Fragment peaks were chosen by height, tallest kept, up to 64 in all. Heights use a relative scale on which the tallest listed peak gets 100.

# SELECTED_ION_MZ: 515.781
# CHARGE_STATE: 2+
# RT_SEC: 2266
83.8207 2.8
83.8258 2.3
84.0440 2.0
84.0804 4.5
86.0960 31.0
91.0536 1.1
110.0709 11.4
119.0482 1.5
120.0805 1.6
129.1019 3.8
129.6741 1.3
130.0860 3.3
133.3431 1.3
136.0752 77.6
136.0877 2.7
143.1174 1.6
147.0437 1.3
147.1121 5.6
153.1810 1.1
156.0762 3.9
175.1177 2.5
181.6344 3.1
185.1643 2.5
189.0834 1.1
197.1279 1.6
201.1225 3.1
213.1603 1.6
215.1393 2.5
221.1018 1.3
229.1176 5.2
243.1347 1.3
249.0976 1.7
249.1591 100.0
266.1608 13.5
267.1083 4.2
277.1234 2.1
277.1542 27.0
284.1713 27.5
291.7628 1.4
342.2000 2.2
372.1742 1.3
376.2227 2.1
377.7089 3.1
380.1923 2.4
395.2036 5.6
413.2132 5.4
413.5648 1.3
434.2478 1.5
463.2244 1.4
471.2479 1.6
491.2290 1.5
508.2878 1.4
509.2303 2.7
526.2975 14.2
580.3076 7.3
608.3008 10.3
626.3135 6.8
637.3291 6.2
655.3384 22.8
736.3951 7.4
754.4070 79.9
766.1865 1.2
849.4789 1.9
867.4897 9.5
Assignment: YIVELEHK (99%)
PTMs: none | Calculated mass: 1029.5495 Da | Bond coverage: 7 of 7 | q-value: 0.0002 | Observed mass: 1029.547 Da
Identified fragments: 84.0440 (E-H2O immonium), 84.0804 (K-NH3 immonium), 86.0960 (L/I immonium), 110.0709 (H immonium), 129.1019 (y1-H2O), 130.0860 (y1-NH3), 136.0752 (Y immonium), 147.1121 (y1), 185.1643 (int(IV-CO)), 201.1225 (int(VE-CO)), 213.1603 (int(IV)), 215.1393 (int(EL-CO)), 229.1176 (int(VE)), 243.1347 (int(EL)), 249.0976 (int(EH-H2O)), 249.1591 (a2), 266.1608 (y2-H2O), 267.1083 (int(EH)), 277.1542 (b2), 284.1713 (y2), 342.2000 (int(IVE)), 372.1742 (int(ELE)), 376.2227 (b3), 377.7089 (y6 2+), 380.1923 (int(LEH)), 395.2036 (y3-H2O), 413.2132 (y3), 434.2478 (y7 2+), 508.2878 (y4-H2O), 509.2303 (int(ELEH)), 526.2975 (y4), 637.3291 (y5-H2O), 655.3384 (y5), 736.3951 (y6-H2O), 754.4070 (y6), 849.4789 (y7-H2O), 867.4897 (y7)

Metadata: Sample source (organism): Arabidopsis thaliana. The sample: genotype: DCS3 overexpression (HA tag); treatment: immunoprecipitation bait DCS3 (HA tag). The protease used was trypsin. For these measurements the instrument was Orbitrap Fusion and fragmentation was done by HCD.